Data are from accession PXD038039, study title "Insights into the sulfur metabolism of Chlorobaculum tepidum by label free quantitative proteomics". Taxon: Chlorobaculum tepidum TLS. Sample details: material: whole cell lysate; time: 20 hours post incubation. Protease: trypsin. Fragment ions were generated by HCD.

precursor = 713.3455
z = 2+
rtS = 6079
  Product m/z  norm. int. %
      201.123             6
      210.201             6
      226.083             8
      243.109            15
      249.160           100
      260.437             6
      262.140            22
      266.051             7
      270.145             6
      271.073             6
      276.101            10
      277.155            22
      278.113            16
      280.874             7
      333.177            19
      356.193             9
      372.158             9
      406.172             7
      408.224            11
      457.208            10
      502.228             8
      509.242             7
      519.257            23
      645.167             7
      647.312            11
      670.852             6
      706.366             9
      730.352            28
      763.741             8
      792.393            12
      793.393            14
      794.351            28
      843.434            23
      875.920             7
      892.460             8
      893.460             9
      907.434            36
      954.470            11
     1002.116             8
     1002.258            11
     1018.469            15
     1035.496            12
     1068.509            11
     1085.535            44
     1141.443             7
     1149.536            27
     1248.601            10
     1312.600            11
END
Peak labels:
ion	m/z
y2 +DK	262.140
y3 +A	333.177
y5 +QW	647.312
y6 +M[Oxidation]	794.351
y8 +QL	1035.496
y9 +N	1149.536
y10 +Y	1312.600
b2 +IY	277.155
b4 +NQ	519.257
b7 +LM[Oxidation]Q	907.434
y6-CH4SO	730.352
y7-CH4SO	843.434
y8-NH3	1018.469
y8-H2O^2	509.242
y9-CH4SO	1085.535
y10-CH4SO	1248.601
b4-NH3	502.228
a2	249.160
internal NQ	243.109
internal M[Oxidation]Q	276.101
internal YN	278.113
internal NQL	356.193
internal YNQ	406.172
Proposed sequence: IYNQLM[Oxidation]QWADK, 99%
Modified residues: oxidation on M6
Molecular formula: C64H96N16O19S
Error: +0.4 ppm
Bonds covered: 9 of 10
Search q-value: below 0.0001
Organism: Chlorobaculum tepidum
Neutral mass: 1424.676 Da
Order taken from the database: D10-K11